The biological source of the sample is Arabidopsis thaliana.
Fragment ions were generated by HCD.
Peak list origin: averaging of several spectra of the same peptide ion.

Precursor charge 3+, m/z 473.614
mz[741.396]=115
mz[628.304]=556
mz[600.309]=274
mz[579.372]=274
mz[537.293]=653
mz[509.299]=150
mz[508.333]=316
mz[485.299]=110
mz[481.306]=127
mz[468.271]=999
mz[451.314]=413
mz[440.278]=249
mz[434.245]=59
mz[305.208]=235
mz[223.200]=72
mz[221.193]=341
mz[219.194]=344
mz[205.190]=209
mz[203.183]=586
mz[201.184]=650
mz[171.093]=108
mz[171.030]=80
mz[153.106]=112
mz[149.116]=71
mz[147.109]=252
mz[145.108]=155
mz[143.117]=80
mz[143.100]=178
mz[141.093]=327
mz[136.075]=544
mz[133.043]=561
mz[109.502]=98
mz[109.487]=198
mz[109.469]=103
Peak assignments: 133.043 (imm C(cam)), 136.075 (imm Y), 305.208 (tag ion), 440.278 (a(1)), 451.314 (y(1)), 468.271 (b(1)), 508.333 (y(2)), 579.372 (y(3)), 600.309 (a(2)), 628.304 (b(2))
Interpretation: (+304.21)-YC(+57.02)IVAGK(+304.21) (high)
Intensity explained: 46%
Bonds covered: 5 of 6
Protein match: 3-oxoacyl-[acyl-carrier-protein] synthase I, chloroplastic (KAS1, P52410)
Organism: Arabidopsis thaliana